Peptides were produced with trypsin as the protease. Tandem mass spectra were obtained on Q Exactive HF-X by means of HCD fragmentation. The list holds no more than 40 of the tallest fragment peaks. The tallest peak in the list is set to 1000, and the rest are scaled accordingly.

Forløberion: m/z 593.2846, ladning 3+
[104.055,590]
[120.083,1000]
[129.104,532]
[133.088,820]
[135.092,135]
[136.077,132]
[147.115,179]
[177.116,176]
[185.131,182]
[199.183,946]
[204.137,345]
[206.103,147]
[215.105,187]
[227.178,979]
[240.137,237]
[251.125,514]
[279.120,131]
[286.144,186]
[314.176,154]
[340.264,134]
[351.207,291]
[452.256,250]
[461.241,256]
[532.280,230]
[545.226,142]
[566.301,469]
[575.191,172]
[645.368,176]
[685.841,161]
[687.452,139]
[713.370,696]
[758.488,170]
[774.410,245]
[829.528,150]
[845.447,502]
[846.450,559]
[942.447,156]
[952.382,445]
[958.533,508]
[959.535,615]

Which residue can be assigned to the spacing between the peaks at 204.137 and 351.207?
Delta = 147.070; match: phenylalanine (F) (residue mass 147.068).

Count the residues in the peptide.
Residue count: 15.

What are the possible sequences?
MFEKEDGDIFNTFGK
Match confidence: 99%
Other possibilities: none close

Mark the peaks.
104.06 = imm. M, 120.08 = imm. F, 129.10 = y1-H2O, 147.12 = y1, 204.14 = y2, 251.13 = a2, 279.12 = b2, 286.14 = internal GDI, 351.21 = y3, 452.26 = y4, 566.30 = y5, 685.84 = y12^2, 713.37 = y6, 952.38 = b8
Probably co-isolated: ILIAEIAGAGEK (2+), giving 227.18 = b2, 340.26 = b3, 461.24 = y5, 532.28 = y6, 645.37 = y7, 774.41 = y8, 845.45 = y9, 958.53 = y10